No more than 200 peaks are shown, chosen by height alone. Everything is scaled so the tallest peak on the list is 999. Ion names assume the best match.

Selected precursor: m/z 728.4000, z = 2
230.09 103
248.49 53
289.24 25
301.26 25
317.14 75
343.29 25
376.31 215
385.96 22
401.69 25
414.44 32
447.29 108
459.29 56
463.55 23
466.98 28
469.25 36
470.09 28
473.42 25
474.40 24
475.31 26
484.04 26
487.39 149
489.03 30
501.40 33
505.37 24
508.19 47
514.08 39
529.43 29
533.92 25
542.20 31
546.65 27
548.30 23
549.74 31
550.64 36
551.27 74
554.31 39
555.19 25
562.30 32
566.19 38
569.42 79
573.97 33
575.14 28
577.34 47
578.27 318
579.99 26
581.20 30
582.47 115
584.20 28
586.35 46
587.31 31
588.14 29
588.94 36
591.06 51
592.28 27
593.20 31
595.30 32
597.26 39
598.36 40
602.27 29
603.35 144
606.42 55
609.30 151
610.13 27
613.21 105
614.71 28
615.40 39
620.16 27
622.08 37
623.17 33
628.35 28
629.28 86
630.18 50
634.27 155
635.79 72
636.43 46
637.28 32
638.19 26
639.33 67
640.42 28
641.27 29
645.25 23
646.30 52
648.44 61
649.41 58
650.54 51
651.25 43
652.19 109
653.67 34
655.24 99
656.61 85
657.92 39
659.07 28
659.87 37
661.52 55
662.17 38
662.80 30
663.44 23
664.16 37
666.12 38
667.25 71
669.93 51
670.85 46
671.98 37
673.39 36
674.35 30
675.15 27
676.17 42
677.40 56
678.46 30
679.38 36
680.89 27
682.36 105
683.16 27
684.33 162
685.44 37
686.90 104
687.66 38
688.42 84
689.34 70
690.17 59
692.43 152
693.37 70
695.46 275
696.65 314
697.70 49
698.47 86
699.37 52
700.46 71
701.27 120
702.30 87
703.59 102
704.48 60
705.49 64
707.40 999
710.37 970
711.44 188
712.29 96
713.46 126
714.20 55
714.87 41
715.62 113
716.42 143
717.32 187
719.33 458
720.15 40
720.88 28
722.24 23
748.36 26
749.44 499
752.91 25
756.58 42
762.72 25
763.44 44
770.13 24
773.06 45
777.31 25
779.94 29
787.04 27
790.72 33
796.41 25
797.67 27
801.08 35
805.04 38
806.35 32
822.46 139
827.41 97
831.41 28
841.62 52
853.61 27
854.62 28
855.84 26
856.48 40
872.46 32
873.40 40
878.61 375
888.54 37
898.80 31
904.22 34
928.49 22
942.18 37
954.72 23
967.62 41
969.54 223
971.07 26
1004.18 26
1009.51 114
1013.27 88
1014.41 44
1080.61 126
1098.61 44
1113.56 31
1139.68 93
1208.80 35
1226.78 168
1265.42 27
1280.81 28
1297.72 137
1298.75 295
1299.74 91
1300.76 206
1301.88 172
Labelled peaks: 289.24 is a1, 317.14 is b1, 376.31 is y1, 447.29 is y2, 487.39 is b2, 578.27 is y3, 606.42 is a3, 634.27 is b3, 707.40 is y4, 719.33 is prec-H2O^2+, 749.44 is b4, 822.46 is y5, 878.61 is b5, 969.54 is y6, 1009.51 is b6, 1080.61 is b7, 1139.68 is y7
Candidate: [+229.1629]-SK[+42.0106]FDEMAK[+229.1629], 0.99
Mods: a TMT 6/10/11-plex tag on the N-terminus, acetylation on K2 and a TMT 6/10/11-plex tag on K8 | Intensity explained: 27% | Cleavages seen: 7 of 7 | Source protein: High mobility group protein B3 (HMGB3, O15347) | Location: 58-65 | Organism: Homo sapiens | Order not fixed by the main ion series: none

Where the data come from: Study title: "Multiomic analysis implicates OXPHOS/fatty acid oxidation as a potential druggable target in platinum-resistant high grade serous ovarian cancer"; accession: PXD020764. The sample comes from Homo sapiens. Sample conditions: material: cells; health: high grade serous ovarian cancer; extract: acetyl-lysine peptide enrichment (acetylome); multiplexed conditions: cell line pairs (platinum-sensitive and resistant), carboplatin 8 h, 24 h or vehicle, plus bridge channel. Protease for the digest: trypsin. Mass spectrometer Orbitrap Fusion, fragmentation CID. Low-resolution MS/MS; allow 0.5 m/z on fragment masses.